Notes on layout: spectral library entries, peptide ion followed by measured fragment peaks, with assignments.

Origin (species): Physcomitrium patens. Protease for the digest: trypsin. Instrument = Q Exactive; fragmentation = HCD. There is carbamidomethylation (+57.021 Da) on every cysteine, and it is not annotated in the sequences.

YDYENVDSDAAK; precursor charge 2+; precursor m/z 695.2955
100.88|4  105.10|4  119.05|6  129.10|5 [y1-H2O]  131.39|4
136.07|5  136.08|100 [immonium Y]  154.45|4  161.07|4  189.07|7
206.08|6  218.15|5 [y2]  233.09|12  244.09|7 [int(EN)]  251.10|22 [a2]
265.12|9 [int(YE-CO)]  279.10|18 [b2]  283.16|5  293.11|15 [int(YE)]  403.66|4
407.16|5 [int(YEN)]  439.19|6  442.40|5  454.15|4  491.24|7 [y5]
606.27|21 [y6]  705.34|8 [y7]  819.38|16 [y8]  948.43|22 [y9]  948.61|5
949.42|5  1000.30|6  1022.50|5  1111.48|13 [y10]  1226.52|9 [y11]
How sure: 0.99

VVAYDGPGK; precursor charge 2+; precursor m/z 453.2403
101.07|11  102.06|11  103.05|6  103.07|10  103.81|4
110.07|18  113.06|5  120.08|24  121.08|14  129.10|50 [y1-H2O]
130.05|8  130.09|16 [y1-NH3]  131.10|14  136.08|43 [immonium Y]  137.05|5
137.07|19  147.09|42  147.11|22 [y1]  149.11|13  154.05|7
155.08|5  157.13|6  159.09|13  168.81|5  170.06|7
171.11|6  171.15|100 [a2]  173.13|11  175.09|21  175.12|17
179.11|9  181.10|10  185.16|6  187.14|35  197.13|5
199.14|40 [b2]  200.14|5  201.10|7  201.12|6  203.12|16
205.10|8  207.09|5  211.11|7  215.08|17  223.12|12
233.09|5  243.08|19  251.15|10  253.10|22  258.14|13
267.12|19  292.13|8  293.19|5  301.19|18 [y3]  338.19|5
349.20|18  354.14|5  358.21|48 [y4]  384.17|8  420.70|18
431.22|5  438.23|10  444.21|8  457.25|14  473.23|18 [y5]
497.27|10  540.31|5  572.30|19  610.28|20  634.91|5
636.30|16 [y6]  645.31|6  670.36|7  678.35|6  707.34|100 [y7]
730.36|16  757.35|8  767.33|12  806.40|11 [y8]
How sure: 0.99